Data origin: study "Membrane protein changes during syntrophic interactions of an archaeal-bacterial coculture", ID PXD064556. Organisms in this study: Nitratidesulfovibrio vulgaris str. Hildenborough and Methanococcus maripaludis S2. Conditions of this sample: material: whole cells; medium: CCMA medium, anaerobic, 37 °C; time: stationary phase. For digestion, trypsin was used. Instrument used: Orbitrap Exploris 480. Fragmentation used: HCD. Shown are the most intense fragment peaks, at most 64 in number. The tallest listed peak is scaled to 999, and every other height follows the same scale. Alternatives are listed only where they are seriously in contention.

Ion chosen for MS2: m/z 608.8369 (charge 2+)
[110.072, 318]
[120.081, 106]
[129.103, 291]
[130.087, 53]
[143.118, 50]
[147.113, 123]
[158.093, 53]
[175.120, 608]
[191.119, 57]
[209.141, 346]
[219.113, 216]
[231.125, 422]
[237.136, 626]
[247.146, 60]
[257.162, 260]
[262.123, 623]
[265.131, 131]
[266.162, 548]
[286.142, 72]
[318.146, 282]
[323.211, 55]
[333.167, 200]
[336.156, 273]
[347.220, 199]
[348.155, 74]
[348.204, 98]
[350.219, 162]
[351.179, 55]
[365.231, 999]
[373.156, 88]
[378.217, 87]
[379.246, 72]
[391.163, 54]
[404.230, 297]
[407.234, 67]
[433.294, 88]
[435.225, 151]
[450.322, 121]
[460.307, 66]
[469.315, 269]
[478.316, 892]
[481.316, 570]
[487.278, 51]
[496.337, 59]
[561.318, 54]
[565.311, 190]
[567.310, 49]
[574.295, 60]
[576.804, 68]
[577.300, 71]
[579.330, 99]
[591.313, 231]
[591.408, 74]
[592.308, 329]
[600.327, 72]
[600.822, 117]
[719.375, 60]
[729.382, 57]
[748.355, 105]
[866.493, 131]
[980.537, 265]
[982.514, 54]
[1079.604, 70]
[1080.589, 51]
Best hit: HVNPWNPPKK, confident
Elemental formula: C57H85N17O13; Explained intensity: 24%; Bonds covered: 5 of 9; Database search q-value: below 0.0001; Protein match: Nitrate reductase, gamma subunit, putative (DVU_1290, Q72CJ3); Organism: Nitratidesulfovibrio vulgaris; Neutral mass: 1215.659 Da; Residues the ladder does not order: P4-N6, P7-K9
Ion assignments: 147.113 [y1] | 469.315 [y4] | 866.493 [y7] | 980.537 [y8] | 1079.604 [y9] | 237.136 [b2] | 351.179 [b3] | 748.355 [b6] | 129.103 [y1-H2O] | 130.087 [y1-NH3] | 333.167 [b3-H2O] | 209.141 [a2] | 600.327 [parent-NH3^2+] | 323.211 [internal PPK] | 110.072 [immonium H]